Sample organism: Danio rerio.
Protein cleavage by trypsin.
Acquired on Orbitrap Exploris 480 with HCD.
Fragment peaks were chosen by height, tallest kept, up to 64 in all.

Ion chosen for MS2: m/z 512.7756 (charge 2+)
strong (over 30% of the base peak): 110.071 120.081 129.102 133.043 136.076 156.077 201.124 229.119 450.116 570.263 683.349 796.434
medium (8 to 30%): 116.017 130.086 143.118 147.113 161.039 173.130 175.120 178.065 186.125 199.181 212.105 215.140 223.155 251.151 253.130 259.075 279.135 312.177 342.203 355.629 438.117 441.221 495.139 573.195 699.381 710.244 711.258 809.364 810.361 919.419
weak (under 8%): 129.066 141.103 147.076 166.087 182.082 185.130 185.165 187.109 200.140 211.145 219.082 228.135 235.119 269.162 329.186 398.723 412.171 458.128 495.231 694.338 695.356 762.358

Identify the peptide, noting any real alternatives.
{"DILIEEHR": "firm, 99%"}

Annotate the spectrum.
110.07 [Imm-H], 175.12 [y1], 201.12 [a2], 229.12 [b2], 312.18 [y2], 342.20 [b3], 398.72 [y6++], 441.22 [y3], 570.26 [y4], 683.35 [y5], 695.36 [b6-H2O], 796.43 [y6]